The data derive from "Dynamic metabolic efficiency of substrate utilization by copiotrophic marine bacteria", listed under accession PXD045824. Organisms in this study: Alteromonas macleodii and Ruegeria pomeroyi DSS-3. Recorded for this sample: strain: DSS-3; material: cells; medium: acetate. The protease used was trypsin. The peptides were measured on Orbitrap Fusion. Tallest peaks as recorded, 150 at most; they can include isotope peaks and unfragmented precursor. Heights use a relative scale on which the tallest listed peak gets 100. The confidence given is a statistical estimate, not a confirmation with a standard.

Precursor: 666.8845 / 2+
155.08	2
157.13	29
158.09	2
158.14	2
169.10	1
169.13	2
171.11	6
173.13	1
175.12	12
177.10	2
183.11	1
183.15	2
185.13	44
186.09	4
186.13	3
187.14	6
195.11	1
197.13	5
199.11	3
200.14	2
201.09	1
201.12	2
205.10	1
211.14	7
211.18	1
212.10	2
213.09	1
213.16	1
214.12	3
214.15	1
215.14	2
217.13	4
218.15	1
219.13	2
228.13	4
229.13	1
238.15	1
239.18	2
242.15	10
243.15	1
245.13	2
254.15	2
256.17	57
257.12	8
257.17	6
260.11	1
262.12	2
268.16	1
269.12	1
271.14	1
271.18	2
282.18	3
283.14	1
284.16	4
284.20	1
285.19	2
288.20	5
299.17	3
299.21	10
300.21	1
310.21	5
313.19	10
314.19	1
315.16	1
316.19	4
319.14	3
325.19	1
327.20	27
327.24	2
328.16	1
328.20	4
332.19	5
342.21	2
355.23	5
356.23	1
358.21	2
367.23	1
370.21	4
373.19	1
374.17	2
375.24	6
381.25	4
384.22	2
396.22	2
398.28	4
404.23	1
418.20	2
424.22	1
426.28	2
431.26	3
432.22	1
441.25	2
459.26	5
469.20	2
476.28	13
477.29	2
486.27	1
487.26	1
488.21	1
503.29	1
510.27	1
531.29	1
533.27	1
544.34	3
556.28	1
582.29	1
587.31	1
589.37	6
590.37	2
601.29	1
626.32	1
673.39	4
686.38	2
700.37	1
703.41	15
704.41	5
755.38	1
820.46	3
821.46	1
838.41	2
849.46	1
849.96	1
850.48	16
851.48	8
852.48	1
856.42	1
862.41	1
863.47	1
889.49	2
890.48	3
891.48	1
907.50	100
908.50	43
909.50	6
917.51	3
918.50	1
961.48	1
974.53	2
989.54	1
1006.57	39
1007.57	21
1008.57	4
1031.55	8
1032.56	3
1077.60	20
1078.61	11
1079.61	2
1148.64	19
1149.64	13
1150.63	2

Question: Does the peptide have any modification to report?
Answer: None.

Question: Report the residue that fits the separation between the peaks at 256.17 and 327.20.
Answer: Subtraction gives 71.03, which matches the residue mass of alanine (A) (71.04).

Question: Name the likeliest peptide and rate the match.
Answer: ALAAVGFNITSIR (0.99)

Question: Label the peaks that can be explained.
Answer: y1 (175.12) | y2 (288.20) | y3 (375.24) | y4 (476.28) | y5 (589.37) | y6 (703.41) | y7 (850.48) | y8 (907.50) | y9 (1006.57) | y10 (1077.60) | y11 (1148.64) | b2 (185.13) | b3 (256.17) | b4 (327.20) | y1-NH3 (158.09) | y2-NH3 (271.18) | y3-NH3 (358.21) | y4-NH3 (459.26) | y6-NH3 (686.38) | y8-H2O (889.49) | y8-NH3 (890.48) | y9-NH3 (989.54) | b3-H2O (238.15) | a2 (157.13) | a4 (299.21) | int. AV (171.11) | int. SI-CO (173.13) | int. GF-CO (177.10) | int. SI-H2O (183.11) | int. IT-CO (187.14) | int. IT-H2O (197.13) | int. NI-CO (200.14) | int. SI (201.12) | int. GF (205.10) | int. IT (215.14) | int. NI (228.13) | int. AAV (242.15) | int. FN (262.12) | int. AAVG (299.17) | int. GFN (319.14) | int. LAAV (355.23) | int. GFNI (432.22) | a2 isotope (158.14) | b2 isotope (186.13) | int. AAV isotope (243.15) | b3 isotope (257.17) | a4 isotope (300.21) | b4 isotope (328.20) | y4 isotope (477.29) | y5 isotope (590.37) | y6 isotope (704.41) | y7 isotope (851.48) | y7 2nd isotope (852.48) | y8-NH3 isotope (891.48) | y8 isotope (908.50) | y8 2nd isotope (909.50) | y9 isotope (1007.57) | y9 2nd isotope (1008.57) | y10 isotope (1078.61) | y10 2nd isotope (1079.61) | y11 isotope (1149.64)

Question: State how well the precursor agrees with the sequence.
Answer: m/z calculated: 666.8853. Resulting error: -1.3 ppm.